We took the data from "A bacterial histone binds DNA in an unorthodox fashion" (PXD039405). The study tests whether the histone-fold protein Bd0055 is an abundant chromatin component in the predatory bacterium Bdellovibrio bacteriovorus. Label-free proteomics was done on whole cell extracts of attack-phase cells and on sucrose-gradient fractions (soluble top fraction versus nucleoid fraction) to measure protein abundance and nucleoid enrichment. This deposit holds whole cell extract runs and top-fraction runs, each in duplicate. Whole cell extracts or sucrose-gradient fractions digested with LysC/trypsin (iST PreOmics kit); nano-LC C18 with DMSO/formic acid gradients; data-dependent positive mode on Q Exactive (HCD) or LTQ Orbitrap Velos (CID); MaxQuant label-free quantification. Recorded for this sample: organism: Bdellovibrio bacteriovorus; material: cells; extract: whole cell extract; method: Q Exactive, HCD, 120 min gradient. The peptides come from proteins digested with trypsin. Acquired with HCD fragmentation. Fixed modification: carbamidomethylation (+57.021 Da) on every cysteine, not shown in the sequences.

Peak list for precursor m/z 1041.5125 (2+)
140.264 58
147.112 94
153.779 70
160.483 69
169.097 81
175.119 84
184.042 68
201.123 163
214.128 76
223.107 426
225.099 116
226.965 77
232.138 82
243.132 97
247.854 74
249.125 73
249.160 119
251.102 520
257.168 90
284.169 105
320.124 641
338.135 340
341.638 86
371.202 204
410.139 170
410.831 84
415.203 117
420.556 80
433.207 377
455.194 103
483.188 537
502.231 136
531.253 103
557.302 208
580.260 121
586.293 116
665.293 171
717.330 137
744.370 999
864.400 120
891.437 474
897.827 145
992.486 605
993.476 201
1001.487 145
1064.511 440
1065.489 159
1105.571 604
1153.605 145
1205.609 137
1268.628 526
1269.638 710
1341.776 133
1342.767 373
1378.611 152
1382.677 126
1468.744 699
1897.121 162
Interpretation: SYSYISLYLTFPFESHK
Estimated probability: 99%
Modified residues: none | Calculated mass: 2081.0146 Da | Explained intensity: 59% | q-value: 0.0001 | Taxon: Bdellovibrio bacteriovorus | Precursor neutral mass: 2081.010 Da
Peak assignments:
147.112	y1
201.123	IS internal
223.107	a2
225.099	SH internal
249.125	TF internal
251.102	b2
284.169	y2
320.124	b3-H2O
338.135	b3
371.202	y3
483.188	b4-H2O
744.370	y6
891.437	y7
992.486	y8
1105.571	y9
1268.628	y10
1269.638	y10 M+1
1468.744	y12